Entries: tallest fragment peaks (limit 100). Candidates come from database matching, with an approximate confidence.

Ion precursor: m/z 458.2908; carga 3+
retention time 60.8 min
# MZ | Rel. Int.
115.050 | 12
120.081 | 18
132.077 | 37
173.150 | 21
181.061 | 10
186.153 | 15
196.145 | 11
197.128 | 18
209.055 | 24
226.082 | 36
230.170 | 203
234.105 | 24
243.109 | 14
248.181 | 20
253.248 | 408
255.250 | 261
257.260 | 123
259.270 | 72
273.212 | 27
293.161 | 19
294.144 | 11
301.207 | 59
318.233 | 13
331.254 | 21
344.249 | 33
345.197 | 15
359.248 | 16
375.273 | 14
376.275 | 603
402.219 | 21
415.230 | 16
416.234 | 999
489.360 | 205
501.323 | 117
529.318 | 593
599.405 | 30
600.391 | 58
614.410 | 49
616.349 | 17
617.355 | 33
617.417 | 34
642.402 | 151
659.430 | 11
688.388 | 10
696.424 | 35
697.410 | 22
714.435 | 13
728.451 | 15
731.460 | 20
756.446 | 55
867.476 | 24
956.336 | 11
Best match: [TMT6plex]-ADLLNQLK[TMT6plex]
Confidence: 0.99
Other possibilities: nothing close
Modified residues: a TMT 6/10/11-plex tag on the N-terminus and a TMT 6/10/11-plex tag on K8
Chemical formula: C56[13C]8H111N13[15N]2O17
Monoisotopic mass: 1371.8491 Da
Precursor error: +1.0 ppm
Intensity explained: 70%
Bonds covered: 7 of 7
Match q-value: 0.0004
Measured neutral mass: 1371.851 Da
Order not fixed by the main ion series: none
Interpreted peaks: cleaved tag 230.17, int(NQ) 243.11, a1+ 273.21, b1+ 301.21, y1-NH3+ 359.25, y1+ 376.28, b2+ 416.23, y2+ 489.36, a3+ 501.32, b3+ 529.32, y3-H2O+ 599.41, y3-NH3+ 600.39, a4+ 614.41, y3+ 617.42, b4+ 642.40, y4-NH3+ 714.44, a5+ 728.45, y4+ 731.46, b5+ 756.45, b6-NH3+ 867.48

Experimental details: The sample originates from Lathyrus oleraceus subsp. oleraceus. Sample details: material: seed protein isolate. Proteolysis was carried out with trypsin. For these measurements the instrument was Q Exactive.